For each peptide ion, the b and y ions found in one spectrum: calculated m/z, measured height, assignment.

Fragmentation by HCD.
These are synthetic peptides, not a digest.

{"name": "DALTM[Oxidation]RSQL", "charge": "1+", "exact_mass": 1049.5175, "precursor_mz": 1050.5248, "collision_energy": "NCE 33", "mz": [187.071,300.155,347.193,401.203,503.294,704.340,791.372,919.430,935.498], "intensity": [6,24,11,29,36,18,8,11,100], "label": ["b2+","b3+","y3+","b4+","y4+","b6+","b7+","b8+","y8+"]}

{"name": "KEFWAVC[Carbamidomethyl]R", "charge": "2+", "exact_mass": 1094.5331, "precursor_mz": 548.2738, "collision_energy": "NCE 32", "mz": [175.119,258.145,335.150,346.171,405.213,434.218,505.255,591.293,662.330,691.334,761.398,838.403,921.429,967.445], "intensity": [10,7,7,1,9,11,42,3,1,49,2,100,1,72], "label": ["y1+","b2+","y2+","y5++","b3+","y3+","y4+","b4+","b5+","y5+","b6+","y6+","b7+","y7+"]}

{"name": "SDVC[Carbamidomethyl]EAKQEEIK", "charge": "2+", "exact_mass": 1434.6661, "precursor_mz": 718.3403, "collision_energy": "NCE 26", "mz": [147.113,260.197,302.135,462.165,518.282,567.777,588.745,591.208,617.311,645.288,646.341,662.245,674.824,774.436,845.473,974.515,1047.441,1134.546,1176.484,1289.568], "intensity": [24,37,5,10,5,40,10,5,100,7,14,8,8,17,15,13,10,21,37,13], "label": ["y1+","y2+","b3+","b4+","y4+","y9++","b10++","b5+","y10++","b11++","y5+","b6+","y11++","y6+","y7+","y8+","b9+","y9+","b10+","b11+"]}

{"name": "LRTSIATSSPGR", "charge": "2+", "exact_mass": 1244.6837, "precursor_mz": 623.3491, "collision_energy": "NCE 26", "mz": [175.119,270.192,329.193,371.240,416.225,503.257,566.807,571.356,604.305,642.393,675.342,743.441,830.473,875.458,917.505,976.506,1071.579], "intensity": [50,56,32,17,19,20,21,11,30,14,61,13,13,26,68,100,34], "label": ["y1+","b2+","y3+","b3+","y4+","y5+","y11++","b5+","y6+","b6+","y7+","b7+","b8+","y9+","b9+","y10+","b11+"]}

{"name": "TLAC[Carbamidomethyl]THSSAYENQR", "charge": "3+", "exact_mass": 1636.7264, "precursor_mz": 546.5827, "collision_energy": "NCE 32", "mz": [175.119,215.139,286.176,303.178,342.660,355.167,417.220,429.692,546.247,546.743,547.254,596.771,668.285,676.786,709.326,712.305,732.315,768.847,780.363,858.377,867.396,929.415,954.428,1091.486,1092.478,1192.534,1352.565], "intensity": [3,19,1,1,1,1,7,1,24,9,1,11,3,18,11,100,1,11,8,1,18,1,29,8,3,5,1], "label": ["y1+","b2+","b3+","y2+","b6++","y5++","y3+","b8++","y9++","b10++","b5+","y10++","b12++","y11++","y5+","y12++","b13++","y13++","y6+","b8+","y7+","b9+","y8+","y9+","b10+","y10+","y11+"]}

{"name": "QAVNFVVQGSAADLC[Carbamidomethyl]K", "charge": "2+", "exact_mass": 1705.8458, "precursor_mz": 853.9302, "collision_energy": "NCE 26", "mz": [147.113,200.103,299.171,307.143,413.214,420.228,535.254,560.283,606.292,659.351,677.329,704.848,754.382,758.420,764.361,789.901,821.382,886.478,949.441,1048.509,1147.578,1172.606,1294.646,1408.689,1507.757], "intensity": [5,19,29,16,7,13,12,18,8,16,11,2,3,10,12,3,63,5,58,100,49,2,20,30,9], "label": ["y1+","b2+","b3+","y2+","b4+","y3+","y4+","b5+","y5+","b6+","y6+","y13++","y14++","b7+","y7+","y15++","y8+","b8+","y9+","y10+","y11+","b12+","y12+","y13+","y14+"]}

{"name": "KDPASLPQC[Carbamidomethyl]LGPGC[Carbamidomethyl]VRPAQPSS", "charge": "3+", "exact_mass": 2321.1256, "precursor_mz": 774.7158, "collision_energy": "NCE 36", "mz": [106.050,193.082,244.129,290.135,341.182,412.219,419.227,499.242,499.251,586.283,612.335,742.384,837.446,841.453,997.477,1001.483,1017.006,1058.505,1110.561,1155.557,1167.583,1212.579,1325.663,1485.694], "intensity": [5,17,25,100,7,12,8,26,26,8,84,21,18,11,13,9,19,6,6,40,10,35,5,5], "label": ["y1+","y2+","b2+","y3+","b3+","b4+","b8++","b9++","b5+","y6+","b6+","y7+","b8+","y8+","b9+","y9+","b19++","y10+","b10+","y11+","b11+","y12+","y13+","y14+"]}

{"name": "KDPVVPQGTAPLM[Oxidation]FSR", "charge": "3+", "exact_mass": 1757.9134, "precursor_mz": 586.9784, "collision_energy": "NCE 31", "mz": [175.119,244.129,262.151,318.689,341.182,382.719,383.699,409.219,411.229,419.218,440.250,461.753,497.272,498.253,539.319,556.255,610.808,636.372,669.339,749.392,764.430,766.392,821.452,837.429,922.499,938.476,993.536,995.498,1123.556], "intensity": [8,19,3,2,3,4,63,12,13,8,11,5,3,2,95,15,19,6,11,3,10,100,9,13,6,5,8,21,2], "label": ["y1+","b2+","y2+","b6++","b3+","b7++","y6++","y3+","b8++","y7++","b4+","b9++","b10++","y9++","b5+","y4+","y11++","b6+","y5+","b14++","b7+","y6+","b8+","y7+","b9+","y8+","b10+","y9+","y10+"]}

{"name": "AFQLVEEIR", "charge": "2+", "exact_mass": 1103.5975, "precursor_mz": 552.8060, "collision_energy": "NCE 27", "mz": [175.119,219.113,273.648,288.203,323.182,347.171,379.724,417.246,443.753,460.255,517.287,546.288,559.324,645.357,688.366,758.441,817.409,886.499,930.493,1033.568], "intensity": [11,43,1,21,9,68,1,19,19,23,8,74,5,94,1,100,1,54,1,1], "label": ["y1+","b2+","y4++","y2+","y5++","b3+","y6++","y3+","y7++","b4+","y8++","y4+","b5+","y5+","b6+","y6+","b7+","y7+","b8+","y8+"]}

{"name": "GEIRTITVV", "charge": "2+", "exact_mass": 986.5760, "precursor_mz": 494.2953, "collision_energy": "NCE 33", "mz": [118.086,187.071,217.155,279.156,300.155,318.202,335.698,386.222,456.257,557.304,670.388,688.435,771.436,801.519,870.504], "intensity": [50,9,24,1,1,1,1,5,11,15,26,4,100,7,44], "label": ["y1+","b2+","y2+","b5++","b3+","y3+","b6++","b7++","b4+","b5+","b6+","y6+","b7+","y7+","b8+"]}

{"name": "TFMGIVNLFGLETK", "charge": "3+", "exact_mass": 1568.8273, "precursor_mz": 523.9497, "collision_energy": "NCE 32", "mz": [147.113,249.123,437.185,547.309,550.269,694.377,763.381,876.465], "intensity": [100,87,56,87,84,73,68,40], "label": ["y1+","b2+","b4+","y5+","b5+","y6+","b7+","b8+"]}

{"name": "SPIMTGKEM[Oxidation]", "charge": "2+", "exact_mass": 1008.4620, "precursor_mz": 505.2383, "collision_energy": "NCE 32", "mz": [166.053,185.092,295.096,298.176,423.191,429.217,461.722,480.212,581.260,712.300,825.384,844.423], "intensity": [100,47,8,30,10,8,27,27,50,81,31,11], "label": ["y1+","b2+","y2+","b3+","y3+","b4+","y8++","y4+","y5+","y6+","y7+","b8+"]}

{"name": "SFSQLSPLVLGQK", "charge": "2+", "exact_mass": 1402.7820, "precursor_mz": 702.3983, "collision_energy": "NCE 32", "mz": [147.113,235.108,275.171,322.140,332.193,377.745,421.261,445.277,450.198,541.832,544.345,563.282,585.348,650.314,657.429,754.482,841.514,860.451,954.598,1082.657,1169.689], "intensity": [6,55,5,11,32,5,2,47,10,1,17,8,1,2,4,78,100,1,48,6,18], "label": ["y1+","b2+","y2+","b3+","y3+","y7++","y8++","y4+","b4+","y10++","y5+","b5+","y11++","b6+","y6+","y7+","y8+","b8+","y9+","y10+","y11+"]}

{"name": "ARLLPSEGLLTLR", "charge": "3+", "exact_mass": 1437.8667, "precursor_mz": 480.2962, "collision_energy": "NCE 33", "mz": [175.119,195.129,227.660,228.146,251.671,276.187,288.203,319.703,341.230,384.224,389.251,412.735,454.314,469.277,493.287,502.335,551.366,576.343,615.419,638.398,672.440,767.441,801.483,824.462,888.515,937.547], "intensity": [18,1,1,4,3,5,11,2,8,1,64,7,66,1,2,100,1,1,15,20,55,14,11,60,9,14], "label": ["y1+","y3++","b4++","b2+","y4++","b5++","y2+","b6++","b3+","b7++","y3+","b8++","b4+","b9++","y9++","y4+","b5+","b11++","y5+","b6+","y6+","b7+","y7+","b8+","y8+","b9+"]}